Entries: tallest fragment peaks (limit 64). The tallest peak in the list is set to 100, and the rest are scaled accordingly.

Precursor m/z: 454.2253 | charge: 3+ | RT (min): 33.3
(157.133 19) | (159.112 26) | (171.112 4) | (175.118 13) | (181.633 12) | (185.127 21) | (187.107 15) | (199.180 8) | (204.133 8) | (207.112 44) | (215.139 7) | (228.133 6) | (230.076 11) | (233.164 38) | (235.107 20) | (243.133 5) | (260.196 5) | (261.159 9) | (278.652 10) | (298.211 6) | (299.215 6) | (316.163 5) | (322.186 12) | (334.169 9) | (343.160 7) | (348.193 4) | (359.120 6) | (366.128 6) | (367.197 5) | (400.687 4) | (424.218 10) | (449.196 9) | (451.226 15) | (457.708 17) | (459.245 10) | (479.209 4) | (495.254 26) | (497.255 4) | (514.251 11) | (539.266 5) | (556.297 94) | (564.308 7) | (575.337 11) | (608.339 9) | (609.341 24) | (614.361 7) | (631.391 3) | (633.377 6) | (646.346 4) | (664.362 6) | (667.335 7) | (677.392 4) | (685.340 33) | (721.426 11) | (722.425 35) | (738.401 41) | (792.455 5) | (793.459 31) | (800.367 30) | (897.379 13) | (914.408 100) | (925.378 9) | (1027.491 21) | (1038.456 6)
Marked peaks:
175.118 → y1 +R
322.186 → y2 +F
459.245 → y3 +H
556.297 → y4 +P
278.652 → y4²⁺
685.340 → y5 +E
800.367 → y6 +D
400.687 → y6²⁺
914.408 → y7 +N
457.708 → y7²⁺
1027.491 → y8 +I
514.251 → y8²⁺
187.107 → b2 +VS
539.266 → y4-NH3
667.335 → y5-H2O
334.169 → y5-H2O²⁺
897.379 → y7-NH3
449.196 → y7-NH3²⁺
316.163 → b3-H2O
159.112 → a2
207.112 → int SF-CO
228.133 → int IN
230.076 → int ND
233.164 → int FI-CO
235.107 → int SF
261.159 → int FI
343.160 → int IND
348.193 → int SFI
359.120 → int NDE
Sequences that fit:
  VSFINDEPHFR (99%)
Modified residues: none; Cleavages seen: 9 of 10; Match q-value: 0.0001; Protein: Transaldolase NQM1 (NQM1, P53228); Residues whose order the peaks leave open: V1-S2

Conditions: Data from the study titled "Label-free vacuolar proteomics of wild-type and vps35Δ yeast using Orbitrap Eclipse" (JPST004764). The sample originates from Saccharomyces cerevisiae. Digestion protease: trypsin. These are HCD spectra acquired on Orbitrap Eclipse.